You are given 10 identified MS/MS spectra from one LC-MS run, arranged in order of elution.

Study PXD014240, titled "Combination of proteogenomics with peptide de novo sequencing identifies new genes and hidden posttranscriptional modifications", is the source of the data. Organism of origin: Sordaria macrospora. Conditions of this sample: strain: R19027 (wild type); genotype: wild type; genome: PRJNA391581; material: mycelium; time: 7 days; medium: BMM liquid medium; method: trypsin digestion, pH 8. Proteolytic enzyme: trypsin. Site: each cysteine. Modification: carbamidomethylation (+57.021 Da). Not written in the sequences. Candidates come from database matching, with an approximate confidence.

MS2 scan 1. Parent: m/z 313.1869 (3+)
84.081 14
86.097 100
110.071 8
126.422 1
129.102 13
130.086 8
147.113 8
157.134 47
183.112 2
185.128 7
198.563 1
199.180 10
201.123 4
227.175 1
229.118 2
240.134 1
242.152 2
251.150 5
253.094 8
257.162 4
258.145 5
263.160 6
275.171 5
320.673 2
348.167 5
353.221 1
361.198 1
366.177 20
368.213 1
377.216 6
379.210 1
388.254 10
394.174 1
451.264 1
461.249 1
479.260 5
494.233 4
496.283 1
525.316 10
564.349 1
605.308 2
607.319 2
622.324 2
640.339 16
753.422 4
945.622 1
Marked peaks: 147.113 y1 | 275.171 y2 | 388.254 y3 | 525.316 y4 | 263.160 y4 2+ | 640.339 y5 | 320.673 y5 2+ | 753.422 y6 | 377.216 y6 2+ | 185.128 b2 | 129.102 y1-H2O | 130.086 y1-NH3 | 257.162 y2-H2O | 258.145 y2-NH3 | 622.324 y5-H2O | 368.213 y6-H2O 2+ | 157.134 a2 | 199.180 int(LL-CO) | 201.123 int(LD-CO) | 227.175 int(LL) | 229.118 int(LD) | 242.152 int(LQ) | 251.150 int(HL) | 253.094 int(DH) | 366.177 int(LDH) | 379.210 int(HLQ) | 479.260 int(LLDH) | 494.233 int(DHLQ) | 84.081 imm(K-NH3) | 86.097 imm(L/I) | 110.071 imm(H)
Ranked matches:
* ALLDHLQK (confidence 0.99)

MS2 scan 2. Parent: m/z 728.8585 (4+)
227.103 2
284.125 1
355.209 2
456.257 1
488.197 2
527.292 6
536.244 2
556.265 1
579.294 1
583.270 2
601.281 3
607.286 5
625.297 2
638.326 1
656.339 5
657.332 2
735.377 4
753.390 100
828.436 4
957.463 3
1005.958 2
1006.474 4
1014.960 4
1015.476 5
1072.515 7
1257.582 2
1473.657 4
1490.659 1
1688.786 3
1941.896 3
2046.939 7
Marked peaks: 355.209 y3 | 456.257 y4 | 527.292 y5 | 656.339 y6 | 753.390 y7 | 488.197 b5 | 601.281 b6 | 828.436 b8 | 1072.515 b10 | 1257.582 b12 | 1473.657 b14 | 1688.786 b16 | 2046.939 b20 | 638.326 y6-H2O | 735.377 y7-H2O | 284.125 b3-H2O | 583.270 b6-H2O | 556.265 b11-H2O 2+ | 1941.896 b19-H2O | 1014.960 b20-H2O 2+ | 1015.476 b20-NH3 2+ | 227.103 int(PE) | 536.244 int(PEATH)
Ranked matches:
* ATEDALKVEDGQSEKSPSSSIPEATHAK (confidence 0.90)

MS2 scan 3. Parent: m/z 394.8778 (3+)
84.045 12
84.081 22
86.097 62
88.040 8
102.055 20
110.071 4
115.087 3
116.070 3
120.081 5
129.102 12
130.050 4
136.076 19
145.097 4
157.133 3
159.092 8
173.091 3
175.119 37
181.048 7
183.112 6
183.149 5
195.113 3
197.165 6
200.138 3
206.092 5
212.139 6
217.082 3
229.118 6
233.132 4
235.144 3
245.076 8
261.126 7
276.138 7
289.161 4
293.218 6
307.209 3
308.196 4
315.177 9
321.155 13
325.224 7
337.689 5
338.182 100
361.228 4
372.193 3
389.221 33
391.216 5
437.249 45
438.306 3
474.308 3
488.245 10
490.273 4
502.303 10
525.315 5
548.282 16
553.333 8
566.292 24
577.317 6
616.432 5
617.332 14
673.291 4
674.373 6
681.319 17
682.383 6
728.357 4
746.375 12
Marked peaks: 175.119 y1 | 338.182 y2 | 437.249 y3 | 566.292 y4 | 681.319 y5 | 276.138 b2 | 389.221 b3 | 195.113 b3 2+ | 502.303 b4 | 617.332 b5 | 746.375 b6 | 321.155 y2-NH3 | 548.282 y4-H2O | 212.139 b2-CH4SO | 325.224 b3-CH4SO | 372.193 b3-NH3 | 438.306 b4-CH4SO | 553.333 b5-CH4SO | 728.357 b6-H2O | 361.228 a3 | 474.308 a4 | 217.082 int(DE-CO) | 229.118 int(LD) | 233.132 int(M(+15.99)I-CO) | 245.076 int(DE) | 261.126 int(M(+15.99)I) | 84.045 imm(E-H2O) | 84.081 imm(K-NH3) | 86.097 imm(L/I) | 88.040 imm(D) | 102.055 imm(E) | 136.076 imm(Y)
Ranked matches:
* KM(+15.99)ILDEVYR (confidence 0.99)

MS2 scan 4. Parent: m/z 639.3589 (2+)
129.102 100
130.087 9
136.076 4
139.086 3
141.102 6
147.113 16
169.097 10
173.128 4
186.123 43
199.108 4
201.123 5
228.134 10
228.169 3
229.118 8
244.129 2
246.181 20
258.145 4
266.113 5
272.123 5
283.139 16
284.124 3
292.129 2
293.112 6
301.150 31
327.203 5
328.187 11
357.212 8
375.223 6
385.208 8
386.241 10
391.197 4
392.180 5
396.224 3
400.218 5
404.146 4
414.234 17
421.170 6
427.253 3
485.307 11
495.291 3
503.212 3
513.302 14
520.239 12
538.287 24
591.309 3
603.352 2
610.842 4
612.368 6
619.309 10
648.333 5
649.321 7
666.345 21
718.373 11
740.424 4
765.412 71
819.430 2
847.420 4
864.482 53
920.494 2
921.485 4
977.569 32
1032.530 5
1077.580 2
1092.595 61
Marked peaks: 147.113 y1 | 246.181 y2 | 375.223 y3 | 538.287 y4 | 666.345 y5 | 765.412 y6 | 864.482 y7 | 977.569 y8 | 1092.595 y9 | 610.842 y10 2+ | 186.123 b2 | 301.150 b3 | 414.234 b4 | 513.302 b5 | 612.368 b6 | 740.424 b7 | 1032.530 b9 | 129.102 y1-H2O | 130.087 y1-NH3 | 228.169 y2-H2O | 357.212 y3-H2O | 648.333 y5-H2O | 649.321 y5-NH3 | 169.097 b2-NH3 | 283.139 b3-H2O | 284.124 b3-NH3 | 396.224 b4-H2O | 495.291 b5-H2O | 386.241 a4 | 485.307 a5 | 201.123 int(DL-CO) | 228.134 int(VQ) | 229.118 int(DL) | 244.129 int(KD) | 292.129 int(QY) | 293.112 int(YE) | 327.203 int(VVQ) | 328.187 int(DLV) | 391.197 int(VQY) | 392.180 int(YEV) | 421.170 int(QYE) | 427.253 int(DLVV) | 520.239 int(VQYE) | 136.076 imm(Y)
Ranked matches:
* GKDLVVQYEVK (confidence 0.99)

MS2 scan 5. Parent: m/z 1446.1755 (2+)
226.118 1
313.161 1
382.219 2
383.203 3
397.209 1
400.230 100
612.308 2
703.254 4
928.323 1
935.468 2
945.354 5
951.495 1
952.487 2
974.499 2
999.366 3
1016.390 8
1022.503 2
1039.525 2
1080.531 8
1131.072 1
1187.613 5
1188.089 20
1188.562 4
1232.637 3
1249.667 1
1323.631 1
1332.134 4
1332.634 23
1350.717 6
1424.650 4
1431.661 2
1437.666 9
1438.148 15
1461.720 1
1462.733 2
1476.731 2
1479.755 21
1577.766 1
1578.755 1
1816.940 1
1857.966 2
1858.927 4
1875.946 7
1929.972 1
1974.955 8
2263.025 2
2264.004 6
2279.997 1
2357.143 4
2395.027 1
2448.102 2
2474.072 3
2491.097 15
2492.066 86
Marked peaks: 400.230 y3 | 612.308 y5 | 952.487 y8 | 1039.525 y9 | 1249.667 y11 | 1350.717 y12 | 1479.755 y13 | 1875.946 y17 | 1332.134 y25 2+ | 703.254 b7 | 945.354 b9 | 1016.390 b10 | 382.219 y3-H2O | 383.203 y3-NH3 | 935.468 y8-NH3 | 1022.503 y9-NH3 | 1232.637 y11-NH3 | 1462.733 y13-NH3 | 1577.766 y14-NH3 | 1857.966 y17-H2O | 1858.927 y17-NH3 | 1929.972 y18-NH3 | 2357.143 y22-NH3 | 1323.631 y25-NH3 2+ | 928.323 b9-NH3 | 999.366 b10-NH3 | 2263.025 b22-NH3 | 2474.072 b24-H2O | 1437.666 parent-NH3 2+ | 226.118 int(PQ) | 397.209 int(PAID)
Ranked matches:
* (+42.01)-ADSSDNANQAPAIDETPISPSRPDPQR (confidence 0.90)

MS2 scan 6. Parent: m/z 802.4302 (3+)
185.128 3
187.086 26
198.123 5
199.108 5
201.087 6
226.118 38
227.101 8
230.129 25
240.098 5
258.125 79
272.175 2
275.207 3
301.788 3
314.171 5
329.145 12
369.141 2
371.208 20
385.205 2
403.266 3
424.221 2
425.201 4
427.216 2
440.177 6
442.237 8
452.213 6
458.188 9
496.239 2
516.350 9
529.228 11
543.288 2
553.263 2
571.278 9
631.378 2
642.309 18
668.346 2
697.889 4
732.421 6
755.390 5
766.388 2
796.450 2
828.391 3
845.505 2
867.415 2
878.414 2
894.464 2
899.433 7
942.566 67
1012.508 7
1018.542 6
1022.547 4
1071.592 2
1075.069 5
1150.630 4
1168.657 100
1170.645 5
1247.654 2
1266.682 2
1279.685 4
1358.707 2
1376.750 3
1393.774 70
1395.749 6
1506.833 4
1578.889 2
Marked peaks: 275.207 y2 | 403.266 y3 | 516.350 y4 | 631.378 y5 | 732.421 y6 | 845.505 y7 | 942.566 y8 | 1071.592 y9 | 1168.657 y10 | 1393.774 y12 | 1506.833 y13 | 258.125 b2 | 371.208 b3 | 442.237 b4 | 571.278 b5 | 828.391 b7 | 899.433 b8 | 1012.508 b9 | 1150.630 y10-H2O | 1279.685 y11-NH3 | 1376.750 y12-NH3 | 230.129 a2 | 543.288 a5 | 185.128 int(IA) | 198.123 int(PQ-CO) | 199.108 int(PE-CO) | 201.087 int(AE) | 226.118 int(PQ) | 227.101 int(PE) | 314.171 int(IAE) | 329.145 int(AEQ) | 427.216 int(PLTD) | 452.213 int(PQPE) | 458.188 int(AEQE)
Ranked matches:
* AWIAEQEALPQPEPLTDIQKK (confidence 0.99)

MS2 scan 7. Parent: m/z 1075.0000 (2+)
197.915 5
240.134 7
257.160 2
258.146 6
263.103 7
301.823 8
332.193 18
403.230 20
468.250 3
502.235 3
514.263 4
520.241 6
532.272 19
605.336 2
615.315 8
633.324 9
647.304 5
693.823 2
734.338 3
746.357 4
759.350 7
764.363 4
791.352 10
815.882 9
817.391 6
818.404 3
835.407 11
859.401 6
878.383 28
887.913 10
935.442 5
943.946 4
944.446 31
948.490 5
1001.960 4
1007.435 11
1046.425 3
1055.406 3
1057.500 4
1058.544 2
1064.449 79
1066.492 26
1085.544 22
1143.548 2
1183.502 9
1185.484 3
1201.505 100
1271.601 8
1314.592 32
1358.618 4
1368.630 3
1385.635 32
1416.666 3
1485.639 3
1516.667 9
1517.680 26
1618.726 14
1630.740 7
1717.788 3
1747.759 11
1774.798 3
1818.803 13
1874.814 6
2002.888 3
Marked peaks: 332.193 y3 | 403.230 y4 | 532.272 y5 | 647.304 y6 | 734.338 y7 | 791.352 y8 | 878.383 y9 | 1007.435 y10 | 1064.449 y11 | 1201.505 y12 | 1314.592 y13 | 1385.635 y14 | 1516.667 y15 | 943.946 y19 2+ | 263.103 b2 | 520.241 b5 | 633.324 b6 | 764.363 b7 | 835.407 b8 | 948.490 b9 | 1085.544 b10 | 1271.601 b12 | 1874.814 b19 | 2002.888 b20 | 257.160 y2-H2O | 258.146 y2-NH3 | 514.263 y5-H2O | 1046.425 y11-H2O | 1183.502 y12-H2O | 935.442 y19-NH3 2+ | 502.235 b5-H2O | 615.315 b6-H2O | 746.357 b7-H2O | 817.391 b8-H2O | 1066.492 parent-NH3 2+
Ranked matches:
* FDLGSLMALHGESGSDEAGQK (confidence 0.99)

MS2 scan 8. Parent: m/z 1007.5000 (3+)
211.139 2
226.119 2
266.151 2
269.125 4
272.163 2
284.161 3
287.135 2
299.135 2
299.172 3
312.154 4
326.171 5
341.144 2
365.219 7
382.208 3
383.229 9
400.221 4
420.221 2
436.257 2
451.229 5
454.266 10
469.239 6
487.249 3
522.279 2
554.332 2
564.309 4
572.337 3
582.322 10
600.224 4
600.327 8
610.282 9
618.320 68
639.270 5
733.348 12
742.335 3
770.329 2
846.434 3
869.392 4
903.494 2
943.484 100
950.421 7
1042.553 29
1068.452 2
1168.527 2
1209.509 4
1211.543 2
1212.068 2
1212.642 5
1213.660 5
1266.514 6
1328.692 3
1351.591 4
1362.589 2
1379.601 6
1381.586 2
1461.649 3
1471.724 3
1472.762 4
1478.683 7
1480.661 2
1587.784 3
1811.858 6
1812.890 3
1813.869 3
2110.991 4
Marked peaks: 420.221 y4 | 618.320 y6 | 733.348 y7 | 846.434 y8 | 943.484 y9 | 1042.553 y10 | 1212.642 y12 | 1471.724 y15 | 1811.858 y18 | 272.163 b3 | 400.221 b4 | 487.249 b5 | 600.327 b6 | 382.208 b4-H2O | 469.239 b5-H2O | 582.322 b6-H2O | 572.337 a6 | 226.119 int(PQ) | 269.125 int(AQS-H2O) | 287.135 int(AQS) | 299.135 int(PSN) | 299.172 int(VAQ) | 312.154 int(PVD) | 326.171 int(PLD) | 341.144 int(PQD) | 600.224 int(PQDGSD) | 610.282 int(PVDPSN) | 639.270 int(PSNPQD)
Ranked matches:
* TVAQSIPVDPSNPQDGSDGIVPLDPTSGTR (confidence 0.90)

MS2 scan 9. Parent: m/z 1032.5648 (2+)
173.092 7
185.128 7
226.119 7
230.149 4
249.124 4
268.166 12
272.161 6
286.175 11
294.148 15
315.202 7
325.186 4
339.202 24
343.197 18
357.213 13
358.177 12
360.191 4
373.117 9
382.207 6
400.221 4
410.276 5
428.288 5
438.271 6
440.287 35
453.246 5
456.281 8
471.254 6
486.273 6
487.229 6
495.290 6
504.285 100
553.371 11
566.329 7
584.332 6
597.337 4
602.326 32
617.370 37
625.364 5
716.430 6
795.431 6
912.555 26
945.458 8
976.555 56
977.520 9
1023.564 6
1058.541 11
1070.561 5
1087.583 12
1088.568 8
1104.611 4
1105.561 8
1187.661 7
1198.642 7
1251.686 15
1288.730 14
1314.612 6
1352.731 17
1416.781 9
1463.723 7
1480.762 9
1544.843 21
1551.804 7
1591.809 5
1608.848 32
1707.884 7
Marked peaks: 294.148 y2 | 504.285 y4 | 617.370 y5 | 716.430 y6 | 976.555 y8 | 1104.611 y9 | 1251.686 y10 | 1352.731 y11 | 1480.762 y12 | 1551.804 y13 | 1608.848 y14 | 1707.884 y15 | 185.128 b2 | 286.175 b3 | 357.213 b4 | 456.281 b5 | 584.332 b7 | 1088.568 b11 | 230.149 y2-CH4SO | 440.287 y4-CH4SO | 486.273 y4-H2O | 553.371 y5-CH4SO | 912.555 y8-CH4SO | 1087.583 y9-NH3 | 1288.730 y11-CH4SO | 1416.781 y12-CH4SO | 1544.843 y14-CH4SO | 1591.809 y14-NH3 | 268.166 b3-H2O | 339.202 b4-H2O | 438.271 b5-H2O | 495.290 b6-H2O | 566.329 b7-H2O | 795.431 b9-H2O | 1070.561 b11-H2O | 428.288 a5 | 1023.564 parent-H2O 2+ | 173.092 int(AT) | 226.119 int(QP) | 249.124 int(TF) | 272.161 int(TAV) | 343.197 int(ATAV) | 358.177 int(PLM(+15.99)) | 360.191 int(PYV)
Ranked matches:
* IATAVGAQTFQPYVLPLM(+15.99)K (confidence 0.99)

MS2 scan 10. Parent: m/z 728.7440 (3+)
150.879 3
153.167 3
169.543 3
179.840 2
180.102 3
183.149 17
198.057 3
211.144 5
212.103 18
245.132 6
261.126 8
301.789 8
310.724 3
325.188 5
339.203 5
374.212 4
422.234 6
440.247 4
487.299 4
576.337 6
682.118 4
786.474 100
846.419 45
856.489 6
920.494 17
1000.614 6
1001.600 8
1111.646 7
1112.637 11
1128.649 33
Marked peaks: 576.337 y6 | 786.474 y8 | 1000.614 y10 | 1128.649 y11 | 261.126 b2 | 374.212 b3 | 487.299 b4 | 846.419 b8 | 1111.646 y11-NH3 | 183.149 int(PI-CO) | 211.144 int(PI) | 212.103 int(NP) | 325.188 int(NPI) | 339.203 int(PIQ)
Ranked matches:
* IM(+15.99)IIGMGNPIQTLPISAASLK (confidence 0.90)